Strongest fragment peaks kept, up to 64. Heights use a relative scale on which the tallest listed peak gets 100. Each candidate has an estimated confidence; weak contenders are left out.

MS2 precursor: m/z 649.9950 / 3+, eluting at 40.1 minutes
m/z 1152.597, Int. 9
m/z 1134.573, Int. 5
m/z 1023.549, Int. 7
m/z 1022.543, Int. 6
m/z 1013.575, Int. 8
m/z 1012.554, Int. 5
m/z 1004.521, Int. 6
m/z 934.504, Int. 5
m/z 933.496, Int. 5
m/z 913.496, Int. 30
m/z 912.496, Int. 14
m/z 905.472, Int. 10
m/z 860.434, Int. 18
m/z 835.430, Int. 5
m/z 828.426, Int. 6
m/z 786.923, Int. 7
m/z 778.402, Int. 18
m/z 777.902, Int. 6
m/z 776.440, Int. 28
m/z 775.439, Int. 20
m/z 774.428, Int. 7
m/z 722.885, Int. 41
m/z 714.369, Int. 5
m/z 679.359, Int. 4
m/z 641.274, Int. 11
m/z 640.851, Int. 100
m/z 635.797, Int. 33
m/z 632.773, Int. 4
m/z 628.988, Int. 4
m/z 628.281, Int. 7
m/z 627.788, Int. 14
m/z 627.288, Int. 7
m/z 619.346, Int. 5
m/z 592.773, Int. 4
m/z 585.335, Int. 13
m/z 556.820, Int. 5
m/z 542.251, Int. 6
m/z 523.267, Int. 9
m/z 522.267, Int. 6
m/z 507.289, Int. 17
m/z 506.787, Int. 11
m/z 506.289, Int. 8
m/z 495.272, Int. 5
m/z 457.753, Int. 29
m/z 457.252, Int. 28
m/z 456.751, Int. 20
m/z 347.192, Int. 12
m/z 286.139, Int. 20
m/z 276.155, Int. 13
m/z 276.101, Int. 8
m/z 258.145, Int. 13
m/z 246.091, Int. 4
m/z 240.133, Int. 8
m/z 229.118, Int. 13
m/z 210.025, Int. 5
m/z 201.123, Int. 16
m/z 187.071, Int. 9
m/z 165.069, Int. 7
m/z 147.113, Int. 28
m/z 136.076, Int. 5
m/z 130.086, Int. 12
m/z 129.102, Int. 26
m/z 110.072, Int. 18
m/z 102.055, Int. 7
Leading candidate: VEM[+15.9949]QPTELVSKEREEK
Conf.: 0.90
Other possibilities: n/a
Mods: oxidation on M3
Elemental formula: C81H138N22O31S
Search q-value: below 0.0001
From protein: Band 4.1-like protein 2 (EPB41L2, O43491)
Position in protein: 161-176
Protein's organism: Homo sapiens
Precursor neutral mass: 1946.963 Da
Stretches of unproven order: V1-E2, P5-V9, S10-E14
Peak annotations: 102.055 is imm(E), 129.102 is y1-H2O, 130.086 is y1-NH3, 147.113 is y1, 201.123 is a2, 229.118 is b2, 258.145 is y2-H2O, 276.155 is y2, 714.369 is y12-NH3++, 722.885 is y12++, 777.902 is y13-H2O++, 778.402 is y13-NH3++, 786.923 is y13++, 860.434 is y14++, 905.472 is y7

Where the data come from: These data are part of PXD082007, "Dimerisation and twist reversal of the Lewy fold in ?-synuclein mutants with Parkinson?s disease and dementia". The origin of the sample is Homo sapiens. Conditions of this sample: material: brain; extract: sarkosyl-insoluble fraction; clinical group: Parkinson's disease; method: label-free LC-MS/MS, Q Exactive Plus. Peptides were generated by digestion with trypsin. How were the ions fragmented? By HCD.